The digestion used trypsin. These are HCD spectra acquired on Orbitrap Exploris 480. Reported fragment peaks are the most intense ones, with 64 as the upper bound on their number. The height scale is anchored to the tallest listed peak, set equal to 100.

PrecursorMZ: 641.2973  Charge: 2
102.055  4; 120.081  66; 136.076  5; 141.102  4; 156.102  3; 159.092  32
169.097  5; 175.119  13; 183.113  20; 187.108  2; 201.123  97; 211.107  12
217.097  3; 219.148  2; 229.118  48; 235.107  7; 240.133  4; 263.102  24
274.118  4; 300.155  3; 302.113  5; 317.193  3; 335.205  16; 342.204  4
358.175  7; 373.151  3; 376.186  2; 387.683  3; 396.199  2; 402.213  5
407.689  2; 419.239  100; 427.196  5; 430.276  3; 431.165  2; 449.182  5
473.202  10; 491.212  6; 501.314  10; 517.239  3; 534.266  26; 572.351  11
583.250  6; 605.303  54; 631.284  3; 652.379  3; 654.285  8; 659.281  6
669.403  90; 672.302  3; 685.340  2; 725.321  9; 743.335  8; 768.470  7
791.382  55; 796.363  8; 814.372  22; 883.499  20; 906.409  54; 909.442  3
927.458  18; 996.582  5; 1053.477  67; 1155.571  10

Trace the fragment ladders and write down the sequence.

The precursor has m/z 641.2973 and charge 2+, which gives a neutral mass of 1280.580 Da.

y series from the C-terminal end, starting value H2O + H+ (19.018):
y1 175.119: +156.101 = R
y3 419.239: +244.120 = possibly F + P, or L/I + M
y4 534.266: +115.027 = D
y5 605.303: +71.037 = A
y6 791.382: +186.079 = W
y7 906.409: +115.027 = D
y8 1053.477: +147.068 = F
Taking the last y ion from MH+ leaves 228.11 = possibly D + L/I, or E + V, or M + P

Start at 1.007 (a proton) and follow the b series from the N-terminus:
b2 229.118: +228.111 = possibly D + L/I, or E + V, or M + P
b3 376.186: +147.068 = F
b4 491.212: +115.026 = D

What the steps support is {228.111}FDWAD{244.120}R; they leave the rest open.

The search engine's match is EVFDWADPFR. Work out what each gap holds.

228.111 = EV (calculated 228.111)
244.120 = PF (calculated 244.121)
Calculated mass 1280.583 Da; observed 1280.580 Da.

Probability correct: 0.99
What each peak is: 102.06 = a1 | 120.08 = immonium F | 159.09 = immonium W | 175.12 = y1 | 201.12 = a2 | 211.11 = b2-H2O | 229.12 = b2 | 235.11 = int. FD-CO | 263.10 = int. FD | 274.12 = int. DW-CO | 302.11 = int. DW | 358.18 = b3-H2O | 373.15 = int. DWA | 376.19 = b3 | 387.68 = y6-NH3^2+ | 396.20 = y6^2+ | 402.21 = y3-NH3 | 419.24 = y3 | 449.18 = int. FDW | 473.20 = b4-H2O | 491.21 = b4 | 517.24 = y4-NH3 | 534.27 = y4 | 605.30 = y5 | 659.28 = b5-H2O | 791.38 = y6 | 906.41 = y7 | 1053.48 = y8
Probably mixed in: EPYGPGAAALIDVPAALAAR (3+, m/z 641.68): 317.19 = y3 | 430.28 = y4 | 501.31 = y5 | 572.35 = y6 | 669.40 = y7 | 672.30 = b7 | 743.34 = b8 | 768.47 = y8 | 814.37 = b9 | 883.50 = y9 | 927.46 = b10 | 996.58 = y10 | 1155.57 = b12